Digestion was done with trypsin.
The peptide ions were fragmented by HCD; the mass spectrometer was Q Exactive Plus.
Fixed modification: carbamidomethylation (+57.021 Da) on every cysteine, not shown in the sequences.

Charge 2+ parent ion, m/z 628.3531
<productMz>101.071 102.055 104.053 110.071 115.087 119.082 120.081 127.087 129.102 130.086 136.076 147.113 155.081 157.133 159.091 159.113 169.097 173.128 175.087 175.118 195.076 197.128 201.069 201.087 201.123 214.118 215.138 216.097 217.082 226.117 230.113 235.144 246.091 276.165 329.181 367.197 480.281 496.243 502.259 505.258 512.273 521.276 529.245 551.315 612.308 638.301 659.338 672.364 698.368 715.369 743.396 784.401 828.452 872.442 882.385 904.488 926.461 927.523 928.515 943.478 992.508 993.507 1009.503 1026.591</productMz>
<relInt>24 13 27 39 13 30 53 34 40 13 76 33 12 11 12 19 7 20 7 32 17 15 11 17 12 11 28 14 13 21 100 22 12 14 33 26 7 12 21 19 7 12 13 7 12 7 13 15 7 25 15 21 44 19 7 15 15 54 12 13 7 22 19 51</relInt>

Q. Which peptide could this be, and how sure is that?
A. TQVVLNVPETR
Posterior probability: 99%

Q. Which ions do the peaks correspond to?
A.
175.12,y1
276.17,y2
502.26,y4
715.37,y6
828.45,y7
927.52,y8
1026.59,y9
230.11,b2
329.18,b3
101.07,imm(Q)
102.06,imm(E)

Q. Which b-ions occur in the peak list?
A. b2 and b3.

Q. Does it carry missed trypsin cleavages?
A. The peptide contains none.

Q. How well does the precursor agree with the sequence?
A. The calculated m/z is 628.3539, so the error is -1.2 ppm.

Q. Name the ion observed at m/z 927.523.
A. You are looking at y8 at m/z 927.523, which corresponds to the last 8 residues (VLNVPETR), charge 1+.